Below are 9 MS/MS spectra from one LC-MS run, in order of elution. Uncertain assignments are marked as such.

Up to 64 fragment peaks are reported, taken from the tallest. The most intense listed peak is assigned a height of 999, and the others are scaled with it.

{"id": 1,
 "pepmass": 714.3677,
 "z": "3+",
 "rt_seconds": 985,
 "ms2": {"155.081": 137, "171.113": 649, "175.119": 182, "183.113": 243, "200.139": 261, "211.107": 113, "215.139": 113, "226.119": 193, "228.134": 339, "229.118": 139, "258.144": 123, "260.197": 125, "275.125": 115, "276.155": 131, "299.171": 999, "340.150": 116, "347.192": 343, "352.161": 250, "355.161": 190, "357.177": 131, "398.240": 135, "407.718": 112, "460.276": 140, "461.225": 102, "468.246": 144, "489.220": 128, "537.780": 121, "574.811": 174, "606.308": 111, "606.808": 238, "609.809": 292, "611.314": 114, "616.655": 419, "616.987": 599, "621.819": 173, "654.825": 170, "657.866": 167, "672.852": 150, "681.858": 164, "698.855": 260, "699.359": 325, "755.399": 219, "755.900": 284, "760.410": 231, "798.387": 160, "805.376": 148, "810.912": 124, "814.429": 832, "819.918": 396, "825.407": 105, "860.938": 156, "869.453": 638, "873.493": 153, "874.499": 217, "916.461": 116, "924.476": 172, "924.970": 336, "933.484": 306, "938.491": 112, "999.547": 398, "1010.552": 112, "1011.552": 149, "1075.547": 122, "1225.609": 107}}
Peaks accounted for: no assignments
Best match: no peptide assigned

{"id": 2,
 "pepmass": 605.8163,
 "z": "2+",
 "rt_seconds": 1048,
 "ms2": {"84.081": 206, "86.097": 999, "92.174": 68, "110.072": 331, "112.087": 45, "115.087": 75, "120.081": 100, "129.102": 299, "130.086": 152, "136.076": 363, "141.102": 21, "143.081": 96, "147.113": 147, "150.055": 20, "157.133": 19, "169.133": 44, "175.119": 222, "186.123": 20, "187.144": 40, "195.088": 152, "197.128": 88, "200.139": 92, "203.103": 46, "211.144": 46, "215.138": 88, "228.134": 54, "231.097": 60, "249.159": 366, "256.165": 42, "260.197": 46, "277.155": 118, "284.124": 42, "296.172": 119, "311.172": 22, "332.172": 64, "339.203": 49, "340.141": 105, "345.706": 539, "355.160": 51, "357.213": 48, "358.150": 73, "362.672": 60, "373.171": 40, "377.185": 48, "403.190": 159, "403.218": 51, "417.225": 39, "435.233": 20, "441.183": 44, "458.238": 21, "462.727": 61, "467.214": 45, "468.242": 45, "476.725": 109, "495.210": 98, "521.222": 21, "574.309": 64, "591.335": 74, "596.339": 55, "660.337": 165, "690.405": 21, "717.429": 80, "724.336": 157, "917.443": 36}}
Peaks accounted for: 175.119 y1 +R | 591.335 y4 +PYR | 296.172 y4^2+ | 690.405 y5 +V | 345.706 y5^2+ | 403.218 y6^2+ +D | 277.155 b2 +YI | 521.222 b4 +ED | 574.309 y4-NH3 | 917.443 y7-NH3 | 249.159 a2 | 169.133 internal-VP-CO | 197.128 internal-VP | 417.225 internal-PYR | 86.097 immonium L/I | 112.087 immonium R-NH3 | 136.076 immonium Y
Best match: YIEDVPYRR (60%)
Probable co-eluting peptide: AAITEPSVM[Oxidation]M[Oxidation]K/2 at m/z 605.30, with 143.081 b2 | 147.113 y1 | 256.165 b3 | 357.213 b4 | 441.183 y3 | 724.336 y6

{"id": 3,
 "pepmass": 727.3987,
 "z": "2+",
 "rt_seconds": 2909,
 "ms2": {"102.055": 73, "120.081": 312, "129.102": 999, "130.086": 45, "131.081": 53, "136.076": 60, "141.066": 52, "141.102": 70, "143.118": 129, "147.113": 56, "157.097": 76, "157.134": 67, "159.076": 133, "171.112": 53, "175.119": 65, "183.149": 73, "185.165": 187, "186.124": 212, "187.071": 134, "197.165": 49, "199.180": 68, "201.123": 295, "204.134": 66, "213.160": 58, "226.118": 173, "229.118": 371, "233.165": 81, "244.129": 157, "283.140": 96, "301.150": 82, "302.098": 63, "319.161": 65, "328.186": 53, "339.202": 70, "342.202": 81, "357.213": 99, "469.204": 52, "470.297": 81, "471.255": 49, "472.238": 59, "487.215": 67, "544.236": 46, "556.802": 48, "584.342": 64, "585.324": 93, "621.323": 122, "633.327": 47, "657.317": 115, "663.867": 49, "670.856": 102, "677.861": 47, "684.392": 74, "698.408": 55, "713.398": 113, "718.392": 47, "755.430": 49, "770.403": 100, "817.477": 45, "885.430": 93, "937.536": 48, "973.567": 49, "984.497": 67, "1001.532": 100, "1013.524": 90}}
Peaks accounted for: no assignments
Best match: unknown

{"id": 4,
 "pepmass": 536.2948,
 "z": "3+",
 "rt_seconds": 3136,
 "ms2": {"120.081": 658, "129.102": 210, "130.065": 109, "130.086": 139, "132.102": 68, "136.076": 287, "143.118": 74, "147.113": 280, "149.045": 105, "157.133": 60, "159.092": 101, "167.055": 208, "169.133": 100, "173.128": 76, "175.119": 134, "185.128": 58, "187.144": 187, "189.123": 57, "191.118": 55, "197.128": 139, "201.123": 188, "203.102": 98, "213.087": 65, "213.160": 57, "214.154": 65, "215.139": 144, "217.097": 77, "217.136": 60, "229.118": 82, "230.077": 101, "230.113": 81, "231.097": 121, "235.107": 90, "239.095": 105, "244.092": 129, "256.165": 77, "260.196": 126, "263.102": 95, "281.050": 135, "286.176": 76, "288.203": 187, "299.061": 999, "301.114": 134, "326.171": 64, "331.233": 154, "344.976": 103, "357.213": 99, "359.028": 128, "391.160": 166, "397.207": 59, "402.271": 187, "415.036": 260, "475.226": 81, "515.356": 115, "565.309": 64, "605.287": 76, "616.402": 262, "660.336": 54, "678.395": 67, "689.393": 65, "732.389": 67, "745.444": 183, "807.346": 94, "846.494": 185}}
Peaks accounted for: no assignments
Best match: no confident match

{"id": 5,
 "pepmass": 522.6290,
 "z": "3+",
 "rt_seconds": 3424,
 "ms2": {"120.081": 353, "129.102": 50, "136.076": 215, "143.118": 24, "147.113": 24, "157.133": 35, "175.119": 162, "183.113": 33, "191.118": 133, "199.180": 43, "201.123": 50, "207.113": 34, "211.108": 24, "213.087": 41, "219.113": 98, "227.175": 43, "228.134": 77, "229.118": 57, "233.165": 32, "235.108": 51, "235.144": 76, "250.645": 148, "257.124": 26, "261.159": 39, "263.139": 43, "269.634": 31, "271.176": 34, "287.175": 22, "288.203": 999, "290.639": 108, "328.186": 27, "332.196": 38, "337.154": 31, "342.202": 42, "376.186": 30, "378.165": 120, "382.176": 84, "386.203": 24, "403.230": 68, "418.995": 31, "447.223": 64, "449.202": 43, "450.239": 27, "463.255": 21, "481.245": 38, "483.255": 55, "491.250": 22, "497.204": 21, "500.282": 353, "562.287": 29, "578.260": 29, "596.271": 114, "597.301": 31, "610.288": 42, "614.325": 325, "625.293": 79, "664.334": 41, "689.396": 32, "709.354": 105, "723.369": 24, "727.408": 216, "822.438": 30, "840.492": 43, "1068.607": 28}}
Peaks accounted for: no assignments
Best match: not identified

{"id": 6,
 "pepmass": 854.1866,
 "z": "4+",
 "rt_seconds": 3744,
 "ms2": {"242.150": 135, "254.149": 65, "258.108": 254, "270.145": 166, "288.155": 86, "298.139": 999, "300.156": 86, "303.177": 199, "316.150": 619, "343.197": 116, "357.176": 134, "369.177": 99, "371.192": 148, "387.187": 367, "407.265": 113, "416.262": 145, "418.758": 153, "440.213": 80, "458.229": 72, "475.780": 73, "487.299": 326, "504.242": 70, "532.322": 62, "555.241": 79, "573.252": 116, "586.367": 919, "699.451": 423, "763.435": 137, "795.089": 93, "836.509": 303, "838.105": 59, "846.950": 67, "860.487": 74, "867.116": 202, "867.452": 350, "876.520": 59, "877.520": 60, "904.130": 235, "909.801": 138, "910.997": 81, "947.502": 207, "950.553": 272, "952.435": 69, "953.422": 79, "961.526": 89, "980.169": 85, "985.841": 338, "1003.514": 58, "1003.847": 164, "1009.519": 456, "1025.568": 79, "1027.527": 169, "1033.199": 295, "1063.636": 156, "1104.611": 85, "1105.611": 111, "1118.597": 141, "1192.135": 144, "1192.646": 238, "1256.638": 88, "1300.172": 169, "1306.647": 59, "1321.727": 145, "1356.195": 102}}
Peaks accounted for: no assignments
Best match: no reliable match

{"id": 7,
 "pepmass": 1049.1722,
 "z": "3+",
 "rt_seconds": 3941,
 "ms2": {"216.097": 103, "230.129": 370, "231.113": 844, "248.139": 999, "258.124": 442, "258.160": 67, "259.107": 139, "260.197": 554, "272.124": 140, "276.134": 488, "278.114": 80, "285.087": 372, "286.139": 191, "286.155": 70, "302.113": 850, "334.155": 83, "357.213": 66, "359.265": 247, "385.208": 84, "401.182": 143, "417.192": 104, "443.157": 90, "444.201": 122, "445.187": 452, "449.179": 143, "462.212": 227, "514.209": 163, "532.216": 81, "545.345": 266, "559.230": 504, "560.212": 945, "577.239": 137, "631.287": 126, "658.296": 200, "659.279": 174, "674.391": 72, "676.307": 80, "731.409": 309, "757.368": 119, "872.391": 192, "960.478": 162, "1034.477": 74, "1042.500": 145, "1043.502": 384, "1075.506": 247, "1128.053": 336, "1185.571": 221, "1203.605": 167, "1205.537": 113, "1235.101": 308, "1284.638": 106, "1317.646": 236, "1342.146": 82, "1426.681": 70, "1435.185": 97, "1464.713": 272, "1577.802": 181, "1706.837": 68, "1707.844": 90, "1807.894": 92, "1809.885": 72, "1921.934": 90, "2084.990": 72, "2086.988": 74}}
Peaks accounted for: no assignments
Best match: no peptide assigned

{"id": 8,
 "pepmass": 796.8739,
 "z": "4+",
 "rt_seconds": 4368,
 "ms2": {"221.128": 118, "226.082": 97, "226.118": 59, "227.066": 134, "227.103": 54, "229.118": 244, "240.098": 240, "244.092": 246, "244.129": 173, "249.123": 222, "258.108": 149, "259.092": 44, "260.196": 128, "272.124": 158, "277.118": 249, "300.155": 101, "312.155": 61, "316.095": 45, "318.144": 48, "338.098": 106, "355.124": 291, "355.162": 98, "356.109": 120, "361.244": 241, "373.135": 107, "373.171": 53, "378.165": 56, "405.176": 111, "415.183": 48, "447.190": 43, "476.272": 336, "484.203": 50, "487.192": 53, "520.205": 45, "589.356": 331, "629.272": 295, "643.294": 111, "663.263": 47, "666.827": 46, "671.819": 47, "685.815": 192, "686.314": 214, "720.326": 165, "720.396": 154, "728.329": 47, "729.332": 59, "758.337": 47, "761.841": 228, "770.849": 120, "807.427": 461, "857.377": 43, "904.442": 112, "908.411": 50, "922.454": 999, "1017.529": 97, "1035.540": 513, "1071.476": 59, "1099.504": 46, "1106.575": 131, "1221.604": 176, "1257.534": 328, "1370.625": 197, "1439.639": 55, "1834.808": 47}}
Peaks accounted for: no assignments
Best match: no confident match

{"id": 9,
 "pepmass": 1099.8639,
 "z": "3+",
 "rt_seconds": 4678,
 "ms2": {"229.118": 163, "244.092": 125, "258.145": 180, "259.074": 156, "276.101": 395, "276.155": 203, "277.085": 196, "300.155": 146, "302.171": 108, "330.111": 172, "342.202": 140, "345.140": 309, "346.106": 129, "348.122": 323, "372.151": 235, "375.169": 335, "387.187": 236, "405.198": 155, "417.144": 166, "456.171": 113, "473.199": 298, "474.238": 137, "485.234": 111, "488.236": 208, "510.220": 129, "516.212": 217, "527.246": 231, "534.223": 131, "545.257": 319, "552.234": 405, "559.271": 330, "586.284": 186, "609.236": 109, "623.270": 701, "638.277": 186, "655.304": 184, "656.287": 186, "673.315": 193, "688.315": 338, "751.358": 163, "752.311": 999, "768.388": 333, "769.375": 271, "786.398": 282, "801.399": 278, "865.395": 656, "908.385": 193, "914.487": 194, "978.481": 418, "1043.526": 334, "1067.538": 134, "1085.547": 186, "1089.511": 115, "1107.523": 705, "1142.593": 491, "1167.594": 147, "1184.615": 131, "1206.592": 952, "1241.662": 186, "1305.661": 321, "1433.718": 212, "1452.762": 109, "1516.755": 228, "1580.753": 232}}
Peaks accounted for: no assignments
Best match: no reliable match

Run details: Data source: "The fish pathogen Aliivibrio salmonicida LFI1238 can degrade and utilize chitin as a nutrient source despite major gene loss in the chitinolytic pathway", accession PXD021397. The biological source of the sample is Aliivibrio salmonicida LFI1238. Recorded for this sample: strain: LFI1238; medium: minimal medium with 1% beta-chitin as sole carbon source; time: mid-exponential phase. The enzyme used for digestion was trypsin. Run on Q Exactive, fragmented with HCD.